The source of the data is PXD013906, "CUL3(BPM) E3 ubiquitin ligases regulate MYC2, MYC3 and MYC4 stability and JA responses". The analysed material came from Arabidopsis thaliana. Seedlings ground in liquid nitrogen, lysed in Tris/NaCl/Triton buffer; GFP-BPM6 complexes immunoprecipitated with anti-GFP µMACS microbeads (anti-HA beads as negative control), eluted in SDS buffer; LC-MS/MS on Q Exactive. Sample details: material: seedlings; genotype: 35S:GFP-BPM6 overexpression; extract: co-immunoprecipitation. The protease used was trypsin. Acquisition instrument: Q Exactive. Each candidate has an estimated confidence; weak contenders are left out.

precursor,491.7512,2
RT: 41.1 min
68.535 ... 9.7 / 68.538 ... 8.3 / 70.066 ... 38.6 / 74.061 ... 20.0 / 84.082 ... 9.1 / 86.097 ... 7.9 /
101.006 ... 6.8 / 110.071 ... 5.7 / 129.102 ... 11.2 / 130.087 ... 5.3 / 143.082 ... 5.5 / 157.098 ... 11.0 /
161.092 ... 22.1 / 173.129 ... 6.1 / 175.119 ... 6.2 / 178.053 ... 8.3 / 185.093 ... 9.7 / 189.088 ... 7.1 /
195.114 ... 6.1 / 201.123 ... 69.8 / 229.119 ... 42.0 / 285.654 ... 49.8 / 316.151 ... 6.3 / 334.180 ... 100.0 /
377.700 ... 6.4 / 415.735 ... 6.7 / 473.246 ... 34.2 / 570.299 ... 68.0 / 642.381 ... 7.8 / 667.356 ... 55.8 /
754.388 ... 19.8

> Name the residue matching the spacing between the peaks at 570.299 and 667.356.
Taking the difference yields 97.057, in agreement with proline (P), residue mass 97.053.

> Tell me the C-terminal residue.
It is arginine (R).

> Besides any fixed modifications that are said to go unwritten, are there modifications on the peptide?
No modification to report.

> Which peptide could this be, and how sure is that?
- DLSPPPNSR [near certain, 99%]

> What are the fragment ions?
{"y1": 175.119, "y4": 473.246, "y5": 570.299, "y5++": 285.654, "y6": 667.356, "y6++": 334.180, "y7": 754.388, "y7++": 377.700, "b2": 229.119, "b3": 316.151, "a2": 201.123, "int(SP-CO)": 157.098, "int(SP)": 185.093, "int(PP)": 195.114, "P immonium": 70.066, "L/I immonium": 86.097}